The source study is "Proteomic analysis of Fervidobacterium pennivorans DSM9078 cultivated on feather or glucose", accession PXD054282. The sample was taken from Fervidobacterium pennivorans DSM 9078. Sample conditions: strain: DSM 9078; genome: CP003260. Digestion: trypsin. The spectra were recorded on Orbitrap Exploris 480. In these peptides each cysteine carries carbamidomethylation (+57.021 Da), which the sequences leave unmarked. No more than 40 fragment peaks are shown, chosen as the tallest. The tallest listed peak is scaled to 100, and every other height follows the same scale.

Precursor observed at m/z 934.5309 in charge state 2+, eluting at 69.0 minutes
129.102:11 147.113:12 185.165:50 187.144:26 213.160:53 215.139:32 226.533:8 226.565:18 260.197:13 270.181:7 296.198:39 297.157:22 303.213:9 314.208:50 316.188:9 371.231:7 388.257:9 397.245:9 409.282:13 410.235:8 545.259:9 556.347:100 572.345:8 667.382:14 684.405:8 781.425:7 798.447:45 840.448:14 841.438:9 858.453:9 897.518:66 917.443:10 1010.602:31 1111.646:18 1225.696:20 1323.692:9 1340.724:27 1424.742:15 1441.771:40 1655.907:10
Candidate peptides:
1. VITLTDNTIVNQPAQLK, 99%
Modifications: none | Error: +3.1 ppm | Share of listed intensity explained: 90% | Cleavages seen: 14 of 16 | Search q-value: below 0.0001 | Protein match: Outer membrane protein/protective antigen OMA87 (Ferpe_1009, H9UC75) | Precursor neutral mass: 1867.047 Da
Fragment matches:
y1-H2O	129.102
y1	147.113
a2	185.165
int. IT-CO	187.144
b2	213.160
int. IT	215.139
y2	260.197
b3-H2O	296.198
int. QPA	297.157
b3	314.208
int. TLT	316.188
y3-NH3	371.231
y3	388.257
b4-H2O	409.282
y5	556.347
y6-NH3	667.382
y6	684.405
y7-NH3	781.425
y7	798.447
b8-H2O	840.448
b8-NH3	841.438
b8	858.453
y8	897.518
y9	1010.602
y10	1111.646
y11	1225.696
y12-NH3	1323.692
y12	1340.724
y13-NH3	1424.742
y13	1441.771
y15	1655.907